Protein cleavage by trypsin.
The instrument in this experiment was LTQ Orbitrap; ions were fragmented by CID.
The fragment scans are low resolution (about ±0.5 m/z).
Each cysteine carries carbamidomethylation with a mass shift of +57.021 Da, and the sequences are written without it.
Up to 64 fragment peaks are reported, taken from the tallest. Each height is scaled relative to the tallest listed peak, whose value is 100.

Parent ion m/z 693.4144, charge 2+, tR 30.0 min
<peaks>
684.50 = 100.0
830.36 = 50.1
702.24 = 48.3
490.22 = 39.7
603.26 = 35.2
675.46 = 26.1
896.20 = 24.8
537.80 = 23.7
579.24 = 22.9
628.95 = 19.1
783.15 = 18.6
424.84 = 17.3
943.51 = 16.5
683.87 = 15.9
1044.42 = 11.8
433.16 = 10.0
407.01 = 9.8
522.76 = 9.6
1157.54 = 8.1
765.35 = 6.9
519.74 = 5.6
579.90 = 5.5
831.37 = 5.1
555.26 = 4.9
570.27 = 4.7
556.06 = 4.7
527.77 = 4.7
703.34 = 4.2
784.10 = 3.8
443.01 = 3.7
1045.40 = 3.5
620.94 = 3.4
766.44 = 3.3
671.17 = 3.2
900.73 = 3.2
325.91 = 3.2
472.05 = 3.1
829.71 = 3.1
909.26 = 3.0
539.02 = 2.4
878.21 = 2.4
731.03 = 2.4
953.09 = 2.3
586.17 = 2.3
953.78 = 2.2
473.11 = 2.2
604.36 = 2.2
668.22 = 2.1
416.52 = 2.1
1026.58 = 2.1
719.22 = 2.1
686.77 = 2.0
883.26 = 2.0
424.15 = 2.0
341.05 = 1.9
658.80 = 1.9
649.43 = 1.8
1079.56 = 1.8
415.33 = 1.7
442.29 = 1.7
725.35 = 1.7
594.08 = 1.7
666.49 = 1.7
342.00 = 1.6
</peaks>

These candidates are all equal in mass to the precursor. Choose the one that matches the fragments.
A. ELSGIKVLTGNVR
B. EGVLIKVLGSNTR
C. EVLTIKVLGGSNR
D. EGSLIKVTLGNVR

EVLTIKVLGGSNR, option C.

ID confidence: near certain, 99%
Identified fragments: 433.16: y4; 443.01: b4; 490.22: y5; 522.76: y10(2+); 579.24: y11(2+); 586.17: y6-NH3; 603.26: y6; 604.36: y6 13C; 628.95: y12(2+); 684.50: precursor-H2O(2+); 702.24: y7; 703.34: y7 13C; 765.35: b7-H2O; 783.15: b7; 784.10: b7 13C; 830.36: y8; 831.37: y8 13C; 943.51: y9; 1026.58: y10-H2O; 1044.42: y10; 1045.40: y10 13C; 1079.56: b11-H2O; 1157.54: y11